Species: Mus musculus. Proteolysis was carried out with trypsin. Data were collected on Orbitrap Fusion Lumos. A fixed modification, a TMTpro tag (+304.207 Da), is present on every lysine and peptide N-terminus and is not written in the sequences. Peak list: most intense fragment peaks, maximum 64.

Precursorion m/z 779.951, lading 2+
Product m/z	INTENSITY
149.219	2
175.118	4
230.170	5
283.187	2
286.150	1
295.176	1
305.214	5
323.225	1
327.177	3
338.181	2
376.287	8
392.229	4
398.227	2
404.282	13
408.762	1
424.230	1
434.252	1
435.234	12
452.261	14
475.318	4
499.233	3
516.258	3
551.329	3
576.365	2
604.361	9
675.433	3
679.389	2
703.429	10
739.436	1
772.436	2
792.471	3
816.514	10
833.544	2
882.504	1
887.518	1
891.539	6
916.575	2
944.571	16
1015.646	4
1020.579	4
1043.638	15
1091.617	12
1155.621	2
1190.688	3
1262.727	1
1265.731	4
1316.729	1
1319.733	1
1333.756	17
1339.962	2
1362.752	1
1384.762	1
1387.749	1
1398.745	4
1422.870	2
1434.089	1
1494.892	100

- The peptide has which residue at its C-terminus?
  It is arginine (R).

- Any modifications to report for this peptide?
  Yes. Present: oxidation on M10.

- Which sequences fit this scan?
  VAEVLQVPPM[+15.9949]R
Match probability: 0.99

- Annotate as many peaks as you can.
  175.12	y1
516.26	y4
1155.62	y10
404.28	b1
475.32	b2
604.36	b3
703.43	b4
816.51	b5
944.57	b6
1043.64	b7
452.26	y4-64
499.23	y4-17
551.33	y5-64
679.39	y6-64
792.47	y7-64
891.54	y8-64
1020.58	y9-64
1091.62	y10-64
376.29	a1
576.37	a3
675.43	a4
916.58	a6
1015.65	a7
305.21	intact tag

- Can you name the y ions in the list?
  y1, y4 and y10.